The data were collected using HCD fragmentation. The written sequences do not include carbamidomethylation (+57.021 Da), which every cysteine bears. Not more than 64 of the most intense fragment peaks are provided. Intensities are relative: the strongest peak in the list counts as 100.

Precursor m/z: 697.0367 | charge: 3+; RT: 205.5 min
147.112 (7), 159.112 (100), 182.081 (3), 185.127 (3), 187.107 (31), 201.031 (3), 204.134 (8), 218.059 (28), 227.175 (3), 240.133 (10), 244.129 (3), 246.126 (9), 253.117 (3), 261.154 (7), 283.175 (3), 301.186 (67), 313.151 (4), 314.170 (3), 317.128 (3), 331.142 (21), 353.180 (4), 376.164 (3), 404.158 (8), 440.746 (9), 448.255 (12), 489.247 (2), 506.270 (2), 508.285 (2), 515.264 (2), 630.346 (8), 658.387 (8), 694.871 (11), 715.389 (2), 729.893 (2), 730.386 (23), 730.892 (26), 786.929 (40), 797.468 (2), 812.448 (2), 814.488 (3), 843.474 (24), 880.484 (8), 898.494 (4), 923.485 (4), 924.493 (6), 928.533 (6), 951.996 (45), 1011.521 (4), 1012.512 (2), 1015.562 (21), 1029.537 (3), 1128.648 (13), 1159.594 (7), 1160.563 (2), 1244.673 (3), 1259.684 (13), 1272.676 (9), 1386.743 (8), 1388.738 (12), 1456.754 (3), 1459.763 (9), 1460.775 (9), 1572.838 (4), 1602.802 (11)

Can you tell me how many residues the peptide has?
Residue count: 19.

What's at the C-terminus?
The residue is lysine (K).

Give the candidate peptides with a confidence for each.
SVGCILAEMLSNRPIFPGK
Conf.: 99%

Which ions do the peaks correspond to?
147.112,y1
204.134,y2
301.186,y3
448.255,y4
658.387,y6
814.488,y7
928.533,y8
1015.562,y9
508.285,y9++
1128.648,y10
1259.684,y11
630.346,y11++
1388.738,y12
694.871,y12++
1459.763,y13
730.386,y13++
1572.838,y14
786.929,y14++
843.474,y15++
923.485,y16++
951.996,y17++
187.107,b2
244.129,b3
404.158,b4
283.175,y3-H2O
797.468,y7-NH3
159.112,a2
376.164,a4
185.127,internal LA
218.059,internal GC
227.175,internal IL
314.170,internal LAE
317.128,internal VGC
331.142,internal GCI
730.892,y13++ 13C
1460.775,y13 13C

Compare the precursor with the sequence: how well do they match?
A theoretical m/z of 697.0359 puts the error at +1.1 ppm.

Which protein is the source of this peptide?
Mitogen-activated protein kinase 1 (MAPK1, P28482), residues 213 to 231; the same sequence is also encoded elsewhere (other genes: 1).

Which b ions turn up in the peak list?
b2, b3 and b4.

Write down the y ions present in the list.
y1, y2, y3, y4, y6, y7, y8, y9, y10, y11, y12, y13, y14, y15, y16 and y17.